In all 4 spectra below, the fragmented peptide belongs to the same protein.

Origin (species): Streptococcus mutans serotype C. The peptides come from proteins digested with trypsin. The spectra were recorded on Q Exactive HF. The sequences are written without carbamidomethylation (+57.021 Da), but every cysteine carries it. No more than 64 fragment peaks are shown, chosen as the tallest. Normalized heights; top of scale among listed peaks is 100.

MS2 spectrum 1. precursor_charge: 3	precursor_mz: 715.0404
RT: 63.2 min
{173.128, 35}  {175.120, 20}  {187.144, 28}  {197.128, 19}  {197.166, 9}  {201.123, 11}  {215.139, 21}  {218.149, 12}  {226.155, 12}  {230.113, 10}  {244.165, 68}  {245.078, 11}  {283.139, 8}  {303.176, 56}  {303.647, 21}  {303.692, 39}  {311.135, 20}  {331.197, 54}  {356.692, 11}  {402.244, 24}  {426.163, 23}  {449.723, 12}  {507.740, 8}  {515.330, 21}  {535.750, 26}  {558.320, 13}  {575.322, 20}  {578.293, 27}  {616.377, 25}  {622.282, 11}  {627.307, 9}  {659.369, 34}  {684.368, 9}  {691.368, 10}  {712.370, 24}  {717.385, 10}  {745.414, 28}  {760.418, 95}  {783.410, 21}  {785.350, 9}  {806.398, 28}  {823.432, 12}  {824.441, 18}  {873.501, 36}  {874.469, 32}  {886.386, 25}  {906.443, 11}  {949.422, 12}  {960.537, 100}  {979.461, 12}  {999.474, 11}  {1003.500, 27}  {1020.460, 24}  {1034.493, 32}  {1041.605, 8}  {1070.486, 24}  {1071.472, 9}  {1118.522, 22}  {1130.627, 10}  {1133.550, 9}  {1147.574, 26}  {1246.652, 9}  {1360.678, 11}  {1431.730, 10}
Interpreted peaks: {"244.165": "y2 +PK", "331.197": "y3 +S", "558.320": "y5 +QV", "659.369": "y6 +T", "760.418": "y7 +T", "873.501": "y8 +L", "960.537": "y9 +S", "1130.627": "y11 +GI", "1360.678": "y13 +N[Deamidated]D", "1431.730": "y14 +A", "575.322": "b5", "712.370": "b6 +H", "356.692": "b6(2+)", "783.410": "b7 +A", "449.723": "b8(2+) +N[Deamidated]", "1070.486": "b10 +DG", "535.750": "b10(2+)", "226.155": "y2-H2O"}
ID: KLDFAHAN[Deamidated]DGISLTTQVSPK
How sure: 95%

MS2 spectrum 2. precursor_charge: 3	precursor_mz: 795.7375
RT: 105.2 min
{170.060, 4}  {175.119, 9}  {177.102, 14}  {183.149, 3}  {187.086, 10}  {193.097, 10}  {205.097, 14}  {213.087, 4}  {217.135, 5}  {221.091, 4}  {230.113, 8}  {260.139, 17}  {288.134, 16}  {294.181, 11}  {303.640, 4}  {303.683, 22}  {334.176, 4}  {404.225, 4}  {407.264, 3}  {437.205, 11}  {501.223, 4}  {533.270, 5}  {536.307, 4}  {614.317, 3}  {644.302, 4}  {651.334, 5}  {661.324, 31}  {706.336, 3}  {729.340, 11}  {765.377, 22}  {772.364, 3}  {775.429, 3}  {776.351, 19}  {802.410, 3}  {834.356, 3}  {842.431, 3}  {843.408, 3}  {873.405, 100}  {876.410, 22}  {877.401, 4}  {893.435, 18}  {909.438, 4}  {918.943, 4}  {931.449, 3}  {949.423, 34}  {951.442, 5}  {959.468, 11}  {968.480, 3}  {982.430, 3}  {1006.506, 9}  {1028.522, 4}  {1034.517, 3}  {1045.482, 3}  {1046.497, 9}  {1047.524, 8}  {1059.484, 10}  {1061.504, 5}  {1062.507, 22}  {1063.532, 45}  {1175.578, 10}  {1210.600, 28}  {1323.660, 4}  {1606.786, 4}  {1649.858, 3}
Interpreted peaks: {"294.181": "y2 +FK", "407.264": "y3 +L", "536.307": "y4 +E", "651.334": "y5 +D", "765.377": "y6 +N", "893.435": "y7 +Q", "1006.506": "y8 +I", "1063.532": "y9 +G", "1210.600": "y10 +F", "221.091": "b2 +GY", "334.176": "b3 +I", "706.336": "b6 +DKE", "949.423": "b8 +NE", "1062.507": "b9 +L", "1175.578": "b10 +I", "1046.497": "b18(2+)", "260.139": "y4-NH3(2+)", "876.410": "y7-NH3", "1045.482": "b9-NH3", "802.410": "b14-NH3(2+)", "193.097": "a2", "1034.517": "a9", "177.102": "internal FG-CO", "205.097": "internal FG"}
ID: GYIDKENELIFGIQNDELFK
How sure: 99%

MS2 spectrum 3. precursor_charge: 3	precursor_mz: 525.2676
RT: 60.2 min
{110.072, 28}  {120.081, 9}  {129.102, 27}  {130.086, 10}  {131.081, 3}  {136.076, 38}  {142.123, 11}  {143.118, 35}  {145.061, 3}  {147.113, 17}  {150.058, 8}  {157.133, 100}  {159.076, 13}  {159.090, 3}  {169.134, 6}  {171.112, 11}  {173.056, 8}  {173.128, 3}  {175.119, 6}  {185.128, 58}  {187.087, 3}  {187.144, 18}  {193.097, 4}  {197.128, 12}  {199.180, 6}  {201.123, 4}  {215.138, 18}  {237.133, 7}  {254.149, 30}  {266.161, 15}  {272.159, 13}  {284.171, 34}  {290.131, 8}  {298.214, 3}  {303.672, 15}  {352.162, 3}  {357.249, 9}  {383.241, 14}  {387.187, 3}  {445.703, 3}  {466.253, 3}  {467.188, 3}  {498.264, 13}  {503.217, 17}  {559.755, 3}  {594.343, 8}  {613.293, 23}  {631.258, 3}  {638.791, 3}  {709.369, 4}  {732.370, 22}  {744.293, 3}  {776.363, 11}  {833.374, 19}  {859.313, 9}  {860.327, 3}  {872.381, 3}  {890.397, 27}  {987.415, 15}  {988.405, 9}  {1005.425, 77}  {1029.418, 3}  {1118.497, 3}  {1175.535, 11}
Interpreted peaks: {"147.113": "y1 +K", "284.171": "y2 +H", "383.241": "y3 +V", "498.264": "y4 +D", "613.293": "y5 +D", "776.363": "y6 +Y", "833.374": "y7 +G", "890.397": "y8 +G", "445.703": "y8(2+)", "1005.425": "y9 +N[Deamidated]", "503.217": "y9(2+)", "1118.497": "y10 +L", "559.755": "y10(2+)", "1175.535": "y11 +G", "638.791": "y12(2+) +T", "185.128": "b2 +AL", "298.214": "b3 +L", "129.102": "y1-H2O", "130.086": "y1-NH3", "266.161": "y2-H2O", "872.381": "y8-H2O", "987.415": "y9-H2O", "988.405": "y9-NH3", "157.133": "a2", "131.081": "internal TG-CO", "143.118": "internal GL-CO", "145.061": "internal N[Deamidated]G-CO", "159.076": "internal TG", "171.112": "internal GL", "173.056": "internal N[Deamidated]G", "187.144": "internal LT-CO", "197.128": "internal LT-H2O", "215.138": "internal LT", "237.133": "internal VH", "254.149": "internal LTG-H2O", "272.159": "internal LTG", "352.162": "internal DVH", "387.187": "internal TGLN[Deamidated]", "467.188": "internal DDVH", "110.072": "imm. H", "136.076": "imm. Y"}
ID: ALLTGLN[Deamidated]GGYDDVHK
How sure: 99%

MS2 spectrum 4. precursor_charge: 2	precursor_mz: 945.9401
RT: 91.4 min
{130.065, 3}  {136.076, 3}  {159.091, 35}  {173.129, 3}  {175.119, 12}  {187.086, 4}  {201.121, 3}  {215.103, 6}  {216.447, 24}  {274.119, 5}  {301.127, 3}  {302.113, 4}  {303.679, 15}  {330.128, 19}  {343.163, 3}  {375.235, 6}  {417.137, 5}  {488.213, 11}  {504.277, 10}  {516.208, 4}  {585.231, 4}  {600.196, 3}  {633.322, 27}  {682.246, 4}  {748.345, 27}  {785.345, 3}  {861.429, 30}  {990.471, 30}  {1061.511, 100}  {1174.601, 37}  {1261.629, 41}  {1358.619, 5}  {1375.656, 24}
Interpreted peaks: {"175.119": "y1 +R", "375.235": "y3 +SI", "504.277": "y4 +E", "633.322": "y5 +E", "748.345": "y6 +D", "861.429": "y7 +I", "990.471": "y8 +E", "1061.511": "y9 +A", "1174.601": "y10 +I", "1261.629": "y11 +S", "1375.656": "y12 +N", "215.103": "b2 +VN[Deamidated]", "330.128": "b3 +D", "516.208": "b4 +W", "488.213": "a4", "173.129": "internal SI-CO", "201.121": "internal SI", "274.119": "internal DW-CO", "301.127": "internal WN", "302.113": "internal DW", "417.137": "internal N[Deamidated]DW", "159.091": "imm. W"}
ID: VN[Deamidated]DWNSIAEIDEESIR
How sure: 98%

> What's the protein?
Formate acetyltransferase (pfl, Q59934).

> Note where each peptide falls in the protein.
GYIDKENELIFGIQNDELFK (88-107), VNDWNSIAEIDEESIR (198-213), ALLTGLNGGYDDVHK (441-455), KLDFAHANDGISLTTQVSPK (664-683).

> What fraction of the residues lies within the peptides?
71 of 775 residues (9%).